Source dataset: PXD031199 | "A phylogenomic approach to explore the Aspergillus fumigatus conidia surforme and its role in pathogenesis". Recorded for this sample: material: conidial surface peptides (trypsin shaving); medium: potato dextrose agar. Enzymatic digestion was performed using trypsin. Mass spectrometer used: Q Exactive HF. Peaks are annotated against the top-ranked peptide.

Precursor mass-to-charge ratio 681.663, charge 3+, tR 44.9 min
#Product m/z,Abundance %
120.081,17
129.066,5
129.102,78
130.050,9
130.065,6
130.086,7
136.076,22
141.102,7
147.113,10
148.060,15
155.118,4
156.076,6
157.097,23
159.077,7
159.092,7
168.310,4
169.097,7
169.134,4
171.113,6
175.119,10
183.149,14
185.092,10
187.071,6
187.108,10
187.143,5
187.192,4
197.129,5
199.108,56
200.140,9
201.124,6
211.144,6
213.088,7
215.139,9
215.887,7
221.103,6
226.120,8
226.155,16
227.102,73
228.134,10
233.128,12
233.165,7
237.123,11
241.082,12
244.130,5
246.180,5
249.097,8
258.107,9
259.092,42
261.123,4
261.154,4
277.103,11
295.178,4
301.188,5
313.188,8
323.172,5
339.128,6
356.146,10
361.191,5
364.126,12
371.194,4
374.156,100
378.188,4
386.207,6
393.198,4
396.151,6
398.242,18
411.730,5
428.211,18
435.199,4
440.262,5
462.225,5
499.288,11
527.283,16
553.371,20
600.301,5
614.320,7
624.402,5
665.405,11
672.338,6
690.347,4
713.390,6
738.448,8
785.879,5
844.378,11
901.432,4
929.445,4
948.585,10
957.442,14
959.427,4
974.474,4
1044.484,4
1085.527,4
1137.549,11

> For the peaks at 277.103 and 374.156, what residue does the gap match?
Gap of 97.053 observed, consistent with residue mass 97.053 for proline (P).

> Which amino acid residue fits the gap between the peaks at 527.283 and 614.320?
gap=87.037; residue=serine (S); residue mass=87.032

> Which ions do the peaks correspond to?
y(1) = 148.060 | y(2) = 277.103 | y(3) = 374.156 | y(11)++ = 600.301 | b(2) = 185.092 | b(3) = 313.188 | b(3)++ = 157.097 | b(4) = 428.211 | b(5) = 527.283 | b(6) = 614.320 | b(8) = 844.378 | b(9) = 957.442 | b(10) = 1085.527 | b(15)++ = 785.879 | y(1)-H2O = 130.050 | y(2)-H2O = 259.092 | y(3)-H2O = 356.146 | b(3)-H2O = 295.178 | a(5) = 499.288 | int. AGE = 258.107 | int. AGEI = 371.194

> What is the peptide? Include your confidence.
SPKDVSDDIKAGEIDVPEE, near certain, 99%

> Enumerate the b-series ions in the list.
b2, b3, b4, b5, b6, b8, b9, b10 and b15.